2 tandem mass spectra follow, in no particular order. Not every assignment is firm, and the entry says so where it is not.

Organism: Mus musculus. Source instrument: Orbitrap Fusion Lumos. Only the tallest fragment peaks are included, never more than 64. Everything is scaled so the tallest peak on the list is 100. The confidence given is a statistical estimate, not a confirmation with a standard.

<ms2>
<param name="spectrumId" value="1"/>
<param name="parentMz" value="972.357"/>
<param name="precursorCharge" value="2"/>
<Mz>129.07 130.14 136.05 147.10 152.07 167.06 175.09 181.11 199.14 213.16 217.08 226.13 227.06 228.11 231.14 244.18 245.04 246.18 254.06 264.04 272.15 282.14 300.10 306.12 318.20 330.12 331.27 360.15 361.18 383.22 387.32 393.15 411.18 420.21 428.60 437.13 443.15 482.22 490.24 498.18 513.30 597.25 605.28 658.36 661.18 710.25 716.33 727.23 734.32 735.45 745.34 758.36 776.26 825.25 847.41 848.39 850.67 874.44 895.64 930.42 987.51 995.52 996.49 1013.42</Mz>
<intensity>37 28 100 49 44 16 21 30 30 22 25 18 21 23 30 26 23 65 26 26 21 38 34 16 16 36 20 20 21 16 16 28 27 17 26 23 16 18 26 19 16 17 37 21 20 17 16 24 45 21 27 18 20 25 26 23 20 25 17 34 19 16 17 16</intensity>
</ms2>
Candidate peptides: unidentified

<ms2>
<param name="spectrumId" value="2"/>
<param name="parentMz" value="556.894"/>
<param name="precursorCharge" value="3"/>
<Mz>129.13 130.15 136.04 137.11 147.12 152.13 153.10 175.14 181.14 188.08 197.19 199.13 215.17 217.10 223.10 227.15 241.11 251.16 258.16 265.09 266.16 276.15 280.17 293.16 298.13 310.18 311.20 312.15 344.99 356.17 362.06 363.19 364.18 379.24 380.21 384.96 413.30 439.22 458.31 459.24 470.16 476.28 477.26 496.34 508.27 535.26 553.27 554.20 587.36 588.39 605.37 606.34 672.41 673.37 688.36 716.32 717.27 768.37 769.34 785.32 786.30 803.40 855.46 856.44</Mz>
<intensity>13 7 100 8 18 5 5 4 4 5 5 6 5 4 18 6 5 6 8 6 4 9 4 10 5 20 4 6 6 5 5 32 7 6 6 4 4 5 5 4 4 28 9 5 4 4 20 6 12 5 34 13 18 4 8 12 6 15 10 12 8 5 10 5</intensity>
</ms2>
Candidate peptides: no reliable match